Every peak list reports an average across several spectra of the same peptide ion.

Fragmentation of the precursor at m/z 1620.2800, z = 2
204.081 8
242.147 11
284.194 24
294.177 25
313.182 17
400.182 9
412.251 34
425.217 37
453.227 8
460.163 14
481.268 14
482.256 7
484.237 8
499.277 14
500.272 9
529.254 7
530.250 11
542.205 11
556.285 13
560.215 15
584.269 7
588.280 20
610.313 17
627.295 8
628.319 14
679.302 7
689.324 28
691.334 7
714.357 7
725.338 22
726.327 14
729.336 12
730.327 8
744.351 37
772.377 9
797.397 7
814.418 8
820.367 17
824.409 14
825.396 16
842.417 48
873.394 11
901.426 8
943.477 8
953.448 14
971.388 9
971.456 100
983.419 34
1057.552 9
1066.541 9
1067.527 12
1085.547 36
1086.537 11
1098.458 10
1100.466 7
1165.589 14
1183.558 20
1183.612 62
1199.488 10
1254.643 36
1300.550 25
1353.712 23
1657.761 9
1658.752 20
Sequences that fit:
  VALQSEDVELVAVNDPFITTDYMTYMFK, probability 99%
Calculated monoisotopic mass: 3238.5454 Da | Matched intensity: 71% | Backbone bonds with an ion: 19 of 27 | Order not fixed by the main ion series: V1-L3, D7-V8, L10-V11, N14-D15, P16-I18, F27-K28
Identified fragments: {"242.147": "int(LQ)", "284.194": "b3+", "294.177": "y2+", "313.182": "int(ALQ)", "400.182": "int(AVND)", "412.251": "b4+", "425.217": "y3+", "460.163": "int(QSED)", "481.268": "b5-H2O+", "482.256": "b5-NH3+", "499.277": "b5+", "500.272": "b5+ isotope", "588.280": "y4+", "610.313": "b6-H2O+", "628.319": "b6+", "689.324": "y5+", "725.338": "b7-H2O+", "726.327": "b7-NH3+", "814.418": "a8+", "820.367": "y6+", "824.409": "b8-H2O+", "825.396": "b8-NH3+", "842.417": "b8+", "953.448": "b9-H2O+", "971.456": "b9+", "983.419": "y7+", "1066.541": "b10-H2O+", "1067.527": "b10-NH3+", "1098.458": "y8+", "1165.589": "b11-H2O+", "1183.612": "b11+", "1199.488": "y9+", "1254.643": "b12+", "1300.550": "y10+", "1353.712": "b13+", "1657.761": "y13+"}

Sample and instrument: The analysed material came from Zea mays. MS2 fragmentation method: CID.